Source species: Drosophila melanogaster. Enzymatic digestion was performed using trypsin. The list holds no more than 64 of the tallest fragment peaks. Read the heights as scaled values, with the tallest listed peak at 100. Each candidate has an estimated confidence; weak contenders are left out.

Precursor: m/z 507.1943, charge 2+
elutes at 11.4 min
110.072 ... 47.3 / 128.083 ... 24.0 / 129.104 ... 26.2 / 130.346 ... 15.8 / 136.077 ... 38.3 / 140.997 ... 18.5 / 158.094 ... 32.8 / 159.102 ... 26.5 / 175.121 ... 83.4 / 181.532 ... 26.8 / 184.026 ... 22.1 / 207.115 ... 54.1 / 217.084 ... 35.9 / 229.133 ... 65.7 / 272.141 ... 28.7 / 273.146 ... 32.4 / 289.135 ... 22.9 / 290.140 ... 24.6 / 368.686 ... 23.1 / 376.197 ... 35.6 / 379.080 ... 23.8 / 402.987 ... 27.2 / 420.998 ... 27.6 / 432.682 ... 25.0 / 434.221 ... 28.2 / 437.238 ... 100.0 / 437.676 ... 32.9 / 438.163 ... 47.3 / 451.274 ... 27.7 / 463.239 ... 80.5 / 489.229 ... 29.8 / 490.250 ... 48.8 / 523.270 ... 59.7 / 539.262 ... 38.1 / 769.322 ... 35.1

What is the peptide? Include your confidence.
1. DEDDYNSR (confidence 95%)

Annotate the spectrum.
136.077 [imm. Y] | 158.094 [y_1-NH3] | 175.121 [y_1] | 217.084 [a_2] | 376.197 [y_3] | 539.262 [y_4] | 769.322 [y_6]